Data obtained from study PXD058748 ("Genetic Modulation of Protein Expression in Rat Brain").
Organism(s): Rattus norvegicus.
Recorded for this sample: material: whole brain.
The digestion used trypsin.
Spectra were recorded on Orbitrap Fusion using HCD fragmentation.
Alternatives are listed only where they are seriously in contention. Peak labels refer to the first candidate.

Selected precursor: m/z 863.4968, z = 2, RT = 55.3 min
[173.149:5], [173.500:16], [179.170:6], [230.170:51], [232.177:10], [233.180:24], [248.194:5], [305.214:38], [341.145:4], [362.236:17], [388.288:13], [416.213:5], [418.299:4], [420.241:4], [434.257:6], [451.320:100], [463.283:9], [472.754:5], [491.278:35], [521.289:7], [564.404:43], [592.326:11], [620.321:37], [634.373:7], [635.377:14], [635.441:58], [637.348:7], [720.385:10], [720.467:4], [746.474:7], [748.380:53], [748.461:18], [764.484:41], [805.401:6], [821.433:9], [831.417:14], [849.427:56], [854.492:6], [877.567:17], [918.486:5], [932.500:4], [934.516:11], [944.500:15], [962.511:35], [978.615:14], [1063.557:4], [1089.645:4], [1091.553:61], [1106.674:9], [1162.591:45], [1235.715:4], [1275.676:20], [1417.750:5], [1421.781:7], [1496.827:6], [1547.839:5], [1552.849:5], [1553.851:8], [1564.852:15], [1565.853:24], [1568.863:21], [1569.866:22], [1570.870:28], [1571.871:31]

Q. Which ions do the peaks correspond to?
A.
451.320 y_1
1091.553 b_7
635.441 y_3
849.427 b_5
748.380 b_4
1162.591 b_8
564.404 y_2
764.484 y_4
305.214 tag ion
620.321 b_3
962.511 b_6
491.278 b_2
1275.676 b_9
877.567 y_5
362.236 b_1
944.500 b_6-H2O
831.417 b_5-H2O
978.615 y_6
934.516 a_6
592.326 a_3
720.385 a_4
1106.674 y_7
821.433 a_5
463.283 a_2
746.474 y_4-H2O
854.492 precursor-H2O++
1235.715 y_8
1063.557 a_7
1089.645 y_7-NH3

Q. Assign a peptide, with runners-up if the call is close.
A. {"(tmtpro)-GEEQTIEALK(tmtpro)": "confident"}

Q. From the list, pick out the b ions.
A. b1, b2, b3, b4, b5, b6, b7, b8 and b9.

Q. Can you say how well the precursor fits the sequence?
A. m/z (calc) = 863.4976; error = -0.9 ppm.